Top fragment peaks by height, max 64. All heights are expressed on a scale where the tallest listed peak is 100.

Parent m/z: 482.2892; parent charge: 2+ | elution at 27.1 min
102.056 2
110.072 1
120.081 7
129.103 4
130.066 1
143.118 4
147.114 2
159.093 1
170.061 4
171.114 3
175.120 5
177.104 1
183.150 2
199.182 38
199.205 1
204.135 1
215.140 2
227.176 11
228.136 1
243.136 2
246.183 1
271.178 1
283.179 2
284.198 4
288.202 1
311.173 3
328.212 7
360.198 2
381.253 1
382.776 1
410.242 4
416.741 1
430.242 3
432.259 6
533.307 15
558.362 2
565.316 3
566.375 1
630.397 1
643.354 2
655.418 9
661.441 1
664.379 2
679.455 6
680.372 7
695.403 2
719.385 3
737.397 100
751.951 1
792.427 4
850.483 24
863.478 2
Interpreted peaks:
- y(1), 175.120
- y(2), 288.202
- y(4), 432.259
- y(5), 533.307
- y(6), 680.372
- y(7), 737.397
- y(8), 850.483
- b(2), 227.176
- b(3), 284.198
- y(2)-NH3, 271.178
- y(7)-H2O, 719.385
- y(7)-H2O++, 360.198
- y(8)-H2O++, 416.741
- a(2), 199.182
- F immonium, 120.081
Peptide candidates:
1. ILGFTGSLR - 99%
Mods: none | Elemental formula: C44H74N12O12 | Explained intensity: 71% | Backbone bonds with an ion: 7 of 8 | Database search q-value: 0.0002 | From protein: NAD(P)H:quinone oxidoreductase (DEACI_0812, A0A8S0W9Q2) | Location: 7-15 | Neutral mass: 962.564 Da | Stretches of unproven order: G6-S7
Probable co-eluting peptide: VAGAVGFSVR (2+, m/z 481.78): b(2) 171.114, b(3) 228.136, y(5) 565.316, y(6) 664.379, y(9) 863.478

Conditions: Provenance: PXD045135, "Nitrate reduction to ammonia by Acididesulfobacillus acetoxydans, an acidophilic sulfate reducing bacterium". Sample species: Acididesulfobacillus acetoxydans. Recorded for this sample: strain: DSM 29876; material: cells; medium: anoxic basal medium with glycerol and yeast extract; time: mid-exponential phase; treatment: nitrate as electron acceptor (20 mM nitrate). Protease: trypsin. Precursors were fragmented using HCD; instrument: Orbitrap Exploris 480.